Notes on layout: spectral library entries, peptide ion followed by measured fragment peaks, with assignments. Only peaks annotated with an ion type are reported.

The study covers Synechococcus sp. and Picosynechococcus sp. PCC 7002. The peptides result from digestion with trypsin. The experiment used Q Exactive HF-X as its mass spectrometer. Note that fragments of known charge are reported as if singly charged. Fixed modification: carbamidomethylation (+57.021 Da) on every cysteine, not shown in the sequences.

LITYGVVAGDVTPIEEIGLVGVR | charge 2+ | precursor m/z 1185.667
227.17 7 b2
228.13 7 internal VAG
310.21 7 b3-H2O
320.16 6 internal YGV
322.14 7 internal TYG
328.22 8 b3
331.21 13 y3
421.21 9 internal TYGV
435.22 5 internal ITYG
600.38 12 y6
619.38 6 a6
629.36 12 b6-H2O
633.36 6 y12-NH3++
647.37 12 b6
713.46 7 y7
746.44 5 b7
842.51 8 y8
971.54 5 y9
1181.68 69 y11
1282.73 49 y12
1381.80 21 y13
1496.82 21 y14
1553.85 100 y15
1624.88 97 y16
1723.95 67 y17
1880.05 10 y19
Match confidence: 99%

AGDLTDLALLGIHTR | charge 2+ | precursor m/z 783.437
244.09 63 b3
413.23 21 y3
526.31 25 y4
583.33 66 y5
696.42 42 y6
809.50 49 y7
880.53 84 y8
993.61 31 y9
1108.65 100 y10
1209.68 37 y11
Match confidence: 99%

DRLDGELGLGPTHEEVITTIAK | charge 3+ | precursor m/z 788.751
200.14 8 y2-H2O
215.14 4 internal IT
218.15 27 y2
255.11 4 b2-NH3
500.25 13 b4
533.33 4 y5
570.82 6 y10++
681.34 4 b13++
686.31 7 b6
698.37 6 y13++
745.47 5 y7
745.86 4 b14++
783.08 6 prec-NH3+++
799.38 3 b7
856.41 8 b8
859.92 17 b16++
874.52 4 y8
966.97 4 b18++
969.50 15 b9
1003.56 7 y9
1008.50 7 b10-H2O
1026.53 13 b10
1140.63 4 y10
1619.76 15 b15
1831.90 19 b17
1914.94 13 b18-H2O
2249.21 7 y21
2364.22 100 prec
Match confidence: 99%

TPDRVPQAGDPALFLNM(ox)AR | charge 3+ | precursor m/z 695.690
226.12 8 internal PQ
233.16 10 internal LF-CO
244.09 4 internal AGD
246.16 5 y2
261.16 4 internal LF
282.18 13 internal PAL
284.12 5 internal DPA
397.71 4 b7++
443.23 10 y4-CH4SO
469.20 14 internal PQAGD
470.24 10 b4
507.23 23 y4
541.31 5 a5
556.32 14 y5-CH4SO
567.78 5 b11++
569.30 19 b5
603.29 7 b12++
620.32 36 y5
703.39 41 y6-CH4SO
724.36 4 b14-H2O++
767.38 65 y6
794.42 12 b7
816.47 27 y7-CH4SO
865.45 5 b8
880.47 40 y7
922.47 8 b9
951.50 14 y8
984.56 27 y9-CH4SO
1019.49 4 b10-H2O
1037.50 100 b10
1048.56 40 y9
1205.58 16 b12
Match confidence: 99%